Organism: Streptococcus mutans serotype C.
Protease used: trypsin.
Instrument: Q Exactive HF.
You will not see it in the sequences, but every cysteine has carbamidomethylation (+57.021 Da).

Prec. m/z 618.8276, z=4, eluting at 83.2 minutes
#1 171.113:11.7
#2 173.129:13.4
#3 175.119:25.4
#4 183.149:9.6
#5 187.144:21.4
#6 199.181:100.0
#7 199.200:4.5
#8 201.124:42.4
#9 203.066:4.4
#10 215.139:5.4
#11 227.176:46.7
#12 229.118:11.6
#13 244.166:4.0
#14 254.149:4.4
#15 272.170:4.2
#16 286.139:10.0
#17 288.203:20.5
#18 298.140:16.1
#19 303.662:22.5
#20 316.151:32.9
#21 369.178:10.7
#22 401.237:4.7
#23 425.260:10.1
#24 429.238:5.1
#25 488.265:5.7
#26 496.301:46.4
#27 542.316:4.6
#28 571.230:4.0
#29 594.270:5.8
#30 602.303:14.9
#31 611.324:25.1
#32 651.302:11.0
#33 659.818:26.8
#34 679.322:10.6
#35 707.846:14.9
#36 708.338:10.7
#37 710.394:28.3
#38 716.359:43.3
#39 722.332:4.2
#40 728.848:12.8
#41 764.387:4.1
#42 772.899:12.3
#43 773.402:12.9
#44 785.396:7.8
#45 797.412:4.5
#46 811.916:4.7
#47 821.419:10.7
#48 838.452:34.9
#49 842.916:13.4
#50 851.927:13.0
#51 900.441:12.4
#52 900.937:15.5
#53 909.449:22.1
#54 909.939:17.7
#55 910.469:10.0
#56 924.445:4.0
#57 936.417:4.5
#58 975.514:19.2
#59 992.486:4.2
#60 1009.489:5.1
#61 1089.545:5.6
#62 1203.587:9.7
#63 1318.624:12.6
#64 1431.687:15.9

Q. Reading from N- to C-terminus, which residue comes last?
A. Arginine [R].

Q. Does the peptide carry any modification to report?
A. No, none.

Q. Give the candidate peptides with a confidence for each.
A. LILSDIDGTILDNNHQVDAHLR [99%]

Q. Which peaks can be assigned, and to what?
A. a(2)+ (199.181) | b(2)+ (227.176) | y(4)+ (496.301) | y(12)++ (716.359) | int(LS) (201.124) | y(7)+ (838.452) | int(LSD) (316.151) | y(6)+ (710.394) | y(11)++ (659.818) | y(1)+ (175.119) | y(5)+ (611.324) | y(16)++ (909.449) | int(TI-CO) (187.144) | y(2)+ (288.203) | y(8)+ (975.514) | int(LSD-H2O) (298.140) | y(12)+ (1431.687) | y(16)-NH3++ (900.937) | y(12)-NH3++ (707.846) | y(10)++ (602.303) | int(LS-CO) (173.129) | y(15)-H2O++ (842.916) | y(15)++ (851.927) | y(13)++ M+1 (773.402) | y(11)+ (1318.624) | y(16)-H2O++ (900.441) | y(13)++ (772.899) | int(DI) (229.118) | y(11)-NH3++ (651.302) | y(7)-NH3+ (821.419) | y(3)+ (425.260) | int(IDG) (286.139) | y(10)+ (1203.587) | y(8)++ (488.265) | y(9)+ (1089.545) | int(TI) (215.139) | b(5)+ (542.316) | int(SD) (203.066) | y(13)-NH3++ (764.387)